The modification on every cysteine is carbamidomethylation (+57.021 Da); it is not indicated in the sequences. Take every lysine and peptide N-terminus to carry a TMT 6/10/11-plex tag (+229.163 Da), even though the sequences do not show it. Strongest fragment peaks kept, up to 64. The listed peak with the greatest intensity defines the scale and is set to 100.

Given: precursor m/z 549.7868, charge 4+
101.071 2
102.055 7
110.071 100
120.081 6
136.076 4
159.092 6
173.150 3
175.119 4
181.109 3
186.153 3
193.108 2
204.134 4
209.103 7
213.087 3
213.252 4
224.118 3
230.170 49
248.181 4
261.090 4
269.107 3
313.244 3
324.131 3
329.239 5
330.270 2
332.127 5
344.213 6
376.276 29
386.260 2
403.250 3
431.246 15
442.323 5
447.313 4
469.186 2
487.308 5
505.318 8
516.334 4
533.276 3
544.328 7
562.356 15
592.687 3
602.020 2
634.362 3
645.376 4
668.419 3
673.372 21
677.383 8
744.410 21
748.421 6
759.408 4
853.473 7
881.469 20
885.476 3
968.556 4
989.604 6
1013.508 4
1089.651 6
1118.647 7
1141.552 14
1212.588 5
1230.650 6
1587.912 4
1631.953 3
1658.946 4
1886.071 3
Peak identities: 376.276 y1, 562.356 y2, 677.383 y3, 748.421 y4, 885.476 y5, 344.213 b1, 431.246 b2, 544.328 b3, 673.372 b4, 744.410 b5, 881.469 b6, 1141.552 b8, 1212.588 b9, 403.250 a2, 516.334 a3, 645.376 a4, 853.473 a6, 181.109 int AH-CO, 209.103 int AH, 261.090 int ME, 269.107 int HM, 324.131 int HAD, 332.127 int MEA, 469.186 int EAHM, 102.055 imm. E, 110.071 imm. H, 159.092 imm. W, 230.170 cleaved tag
Best match: NSIEAHMEAVHADWK [99%]
Modified residues: only the fixed ones
Formula: C91[13C]8H152N24[15N]2O28S
Precursor error: -0.8 ppm
Share of listed intensity explained: 73%
Bond coverage: 13 of 14
From protein: Periplakin (PPL, O60437)
Residues: 289-303

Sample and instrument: Source organism: Homo sapiens. Recorded for this sample: material: esophageal biopsy; multiplexed: Barrett's esophagus, paired adjacent normal and non-Barrett's control biopsies. Proteins were subjected to digestion with trypsin. Instrument used: Q Exactive HF-X. Multiply charged fragments may be listed at their singly charged m/z, since the data were charge-deconvoluted.